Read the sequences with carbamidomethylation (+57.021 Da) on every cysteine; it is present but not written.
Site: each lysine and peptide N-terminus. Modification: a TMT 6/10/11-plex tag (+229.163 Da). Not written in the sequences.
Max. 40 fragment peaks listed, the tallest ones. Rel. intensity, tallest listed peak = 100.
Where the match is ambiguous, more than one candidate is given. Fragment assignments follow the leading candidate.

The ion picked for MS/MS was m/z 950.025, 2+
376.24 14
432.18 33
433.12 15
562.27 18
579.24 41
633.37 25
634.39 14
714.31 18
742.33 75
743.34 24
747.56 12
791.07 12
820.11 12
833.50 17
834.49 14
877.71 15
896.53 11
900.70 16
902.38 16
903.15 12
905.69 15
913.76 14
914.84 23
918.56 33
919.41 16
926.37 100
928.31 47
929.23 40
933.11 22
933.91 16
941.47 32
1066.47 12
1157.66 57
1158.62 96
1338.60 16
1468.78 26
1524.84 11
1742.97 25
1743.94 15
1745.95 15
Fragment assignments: 376.24 (y1 +K) | 562.27 (y2 +W) | 633.37 (y3 +A) | 833.50 (y5 +TV) | 1157.66 (y9) | 432.18 (b2 +SD) | 579.24 (b3 +F) | 742.33 (b4 +Y) | 896.53 (b6 +PG) | 1066.47 (b8 +AV) | 714.31 (a4) | 941.47 (precursor-18^2) | 743.34 (b4 13C)
Peptide candidates: {"SDFYPGAVTVAWK": "confident"}
Modified residues: only the fixed ones; Calculated mass: 1898.0344 Da; Share of listed intensity explained: 36%; Cleavages seen: 8 of 12; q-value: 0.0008; Precursor neutral mass: 1898.035 Da; Residues the ladder does not order: S1-D2, P5-G6, A7-V8, T9-V10

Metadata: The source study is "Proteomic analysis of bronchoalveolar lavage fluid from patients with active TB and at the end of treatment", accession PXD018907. The sample was obtained from Homo sapiens. Sample conditions: material: bronchoalveolar lavage fluid supernatant; mixed groups: active TB pretreatment and end of treatment in one TMT set; extract: albumin and IgG depleted, C18 StageTip fractionated peptides; fraction: fraction 8. Digestion was done with trypsin. Fragmentation was carried out by CID, with Orbitrap Fusion Lumos as the instrument. MS2 resolution: low (0.5 m/z tolerance).